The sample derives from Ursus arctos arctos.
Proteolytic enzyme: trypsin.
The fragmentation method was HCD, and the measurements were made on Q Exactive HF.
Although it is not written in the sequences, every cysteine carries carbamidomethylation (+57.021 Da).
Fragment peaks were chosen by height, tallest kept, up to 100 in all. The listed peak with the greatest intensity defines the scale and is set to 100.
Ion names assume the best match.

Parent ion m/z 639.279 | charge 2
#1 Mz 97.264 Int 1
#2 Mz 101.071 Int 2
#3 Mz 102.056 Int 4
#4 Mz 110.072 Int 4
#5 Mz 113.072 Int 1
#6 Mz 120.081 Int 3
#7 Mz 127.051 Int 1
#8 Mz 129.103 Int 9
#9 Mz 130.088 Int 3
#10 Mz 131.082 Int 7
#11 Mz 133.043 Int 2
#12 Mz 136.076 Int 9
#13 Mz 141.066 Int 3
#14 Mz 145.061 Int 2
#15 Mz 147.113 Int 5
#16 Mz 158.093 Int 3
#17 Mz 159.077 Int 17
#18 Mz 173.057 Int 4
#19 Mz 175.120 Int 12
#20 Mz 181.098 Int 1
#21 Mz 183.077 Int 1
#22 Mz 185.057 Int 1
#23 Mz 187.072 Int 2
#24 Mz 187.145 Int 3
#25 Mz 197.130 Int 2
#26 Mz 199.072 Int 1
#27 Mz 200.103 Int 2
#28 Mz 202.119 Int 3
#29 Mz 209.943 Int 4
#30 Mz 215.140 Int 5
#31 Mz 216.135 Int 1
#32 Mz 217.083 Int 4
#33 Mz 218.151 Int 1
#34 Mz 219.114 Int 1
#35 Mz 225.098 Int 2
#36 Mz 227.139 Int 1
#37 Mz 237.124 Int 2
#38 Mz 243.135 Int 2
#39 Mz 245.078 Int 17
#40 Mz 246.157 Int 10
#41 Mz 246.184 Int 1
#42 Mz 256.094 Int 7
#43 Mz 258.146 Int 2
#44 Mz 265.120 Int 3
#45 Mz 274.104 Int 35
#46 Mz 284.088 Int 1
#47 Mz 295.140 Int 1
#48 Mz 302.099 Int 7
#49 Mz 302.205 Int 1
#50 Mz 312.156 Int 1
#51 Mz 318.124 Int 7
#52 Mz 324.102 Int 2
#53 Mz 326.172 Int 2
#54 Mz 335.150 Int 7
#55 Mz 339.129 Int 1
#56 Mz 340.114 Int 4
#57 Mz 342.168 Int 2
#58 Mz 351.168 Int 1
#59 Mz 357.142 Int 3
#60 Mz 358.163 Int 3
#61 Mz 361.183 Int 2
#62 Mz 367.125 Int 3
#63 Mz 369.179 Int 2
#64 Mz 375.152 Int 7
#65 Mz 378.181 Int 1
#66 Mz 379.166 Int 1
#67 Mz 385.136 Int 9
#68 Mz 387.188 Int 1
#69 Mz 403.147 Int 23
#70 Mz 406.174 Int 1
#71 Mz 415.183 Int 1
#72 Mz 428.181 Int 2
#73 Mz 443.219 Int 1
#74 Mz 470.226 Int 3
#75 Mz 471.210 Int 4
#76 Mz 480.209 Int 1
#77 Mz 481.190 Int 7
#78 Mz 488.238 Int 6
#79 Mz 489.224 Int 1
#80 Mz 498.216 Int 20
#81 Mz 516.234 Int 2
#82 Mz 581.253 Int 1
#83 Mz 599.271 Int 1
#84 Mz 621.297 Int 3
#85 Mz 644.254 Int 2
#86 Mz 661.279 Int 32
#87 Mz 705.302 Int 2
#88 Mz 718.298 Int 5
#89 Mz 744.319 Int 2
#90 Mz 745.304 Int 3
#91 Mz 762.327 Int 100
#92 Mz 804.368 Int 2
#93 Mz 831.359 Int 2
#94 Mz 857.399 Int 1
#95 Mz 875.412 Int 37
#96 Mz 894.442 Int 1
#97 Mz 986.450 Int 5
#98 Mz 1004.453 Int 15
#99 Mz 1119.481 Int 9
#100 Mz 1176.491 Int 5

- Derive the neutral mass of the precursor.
  Take the m/z, subtract 1.00728, multiply what remains by 2, and you get 1276.543 Da.

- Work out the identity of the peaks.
  175.120: y(1), 335.150: y(2), 498.216: y(3), 661.279: y(4), 762.327: y(5), 875.412: y(6), 1004.453: y(7), 1119.481: y(8), 159.077: b(2), 274.104: b(3), 403.147: b(4), 516.234: b(5), 158.093: y(1)-NH3, 318.124: y(2)-NH3, 481.190: y(3)-NH3, 644.254: y(4)-NH3, 744.319: y(5)-H2O, 745.304: y(5)-NH3, 857.399: y(6)-H2O, 986.450: y(7)-H2O, 141.066: b(2)-H2O, 256.094: b(3)-H2O, 385.136: b(4)-H2O, 599.271: b(6)-H2O, 131.082: a(2), 375.152: a(4), 488.238: a(5), 145.061: int(GD-CO), 173.057: int(GD), 187.145: int(IT-CO), 197.130: int(IT-H2O), 215.140: int(IT), 217.083: int(DE-CO), 237.124: int(TY-CO), 243.135: int(EI), 245.078: int(DE), 265.120: int(TY), 284.088: int(GDE-H2O), 302.099: int(GDE), 324.102: int(YC), 358.163: int(DEI), 415.183: int(GDEI), 428.181: int(TYY), 102.056: imm. E, 133.043: imm. C(cam), 136.076: imm. Y

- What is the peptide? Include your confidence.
  TGDEITYYCR
Certainty: near certain, 99%
Competing matches: n/a